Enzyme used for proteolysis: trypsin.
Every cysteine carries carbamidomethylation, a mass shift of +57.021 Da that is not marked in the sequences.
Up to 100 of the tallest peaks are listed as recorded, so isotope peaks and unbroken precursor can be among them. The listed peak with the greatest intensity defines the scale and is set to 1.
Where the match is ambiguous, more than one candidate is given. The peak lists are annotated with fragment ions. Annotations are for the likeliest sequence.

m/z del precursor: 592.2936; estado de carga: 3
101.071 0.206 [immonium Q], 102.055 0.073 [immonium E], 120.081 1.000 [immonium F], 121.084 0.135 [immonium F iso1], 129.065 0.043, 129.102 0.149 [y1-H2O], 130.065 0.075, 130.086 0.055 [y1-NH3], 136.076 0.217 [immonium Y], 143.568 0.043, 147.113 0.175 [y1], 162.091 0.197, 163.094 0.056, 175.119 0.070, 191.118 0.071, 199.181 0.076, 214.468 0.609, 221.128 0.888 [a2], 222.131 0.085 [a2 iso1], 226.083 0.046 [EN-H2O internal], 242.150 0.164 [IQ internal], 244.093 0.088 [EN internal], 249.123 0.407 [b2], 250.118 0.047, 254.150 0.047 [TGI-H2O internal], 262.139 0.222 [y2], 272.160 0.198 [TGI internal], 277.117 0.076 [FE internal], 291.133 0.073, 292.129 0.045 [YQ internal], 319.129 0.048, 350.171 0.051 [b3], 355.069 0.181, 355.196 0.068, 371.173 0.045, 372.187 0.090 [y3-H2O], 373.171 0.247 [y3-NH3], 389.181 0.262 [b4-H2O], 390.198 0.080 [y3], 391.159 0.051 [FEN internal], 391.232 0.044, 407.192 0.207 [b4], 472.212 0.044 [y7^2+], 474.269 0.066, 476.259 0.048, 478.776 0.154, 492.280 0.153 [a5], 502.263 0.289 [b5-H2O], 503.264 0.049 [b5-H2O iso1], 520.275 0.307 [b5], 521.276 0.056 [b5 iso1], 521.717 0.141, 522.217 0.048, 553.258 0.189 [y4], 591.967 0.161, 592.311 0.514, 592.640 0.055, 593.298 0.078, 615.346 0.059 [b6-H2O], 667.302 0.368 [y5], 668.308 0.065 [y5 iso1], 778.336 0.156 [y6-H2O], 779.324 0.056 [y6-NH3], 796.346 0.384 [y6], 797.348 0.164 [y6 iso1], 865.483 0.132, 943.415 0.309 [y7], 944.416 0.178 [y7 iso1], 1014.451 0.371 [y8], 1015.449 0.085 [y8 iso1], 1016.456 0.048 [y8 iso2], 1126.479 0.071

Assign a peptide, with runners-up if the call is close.
TFTGIIQAFENYQDK
Match probability: 0.99

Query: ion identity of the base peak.
That's immonium F at m/z 120.081, in other words the immonium ion of phenylalanine.

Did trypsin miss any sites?
No missed sites.

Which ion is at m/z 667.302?
m/z 667.302 represents y5, namely the last 5 residues (NYQDK), charge 1+.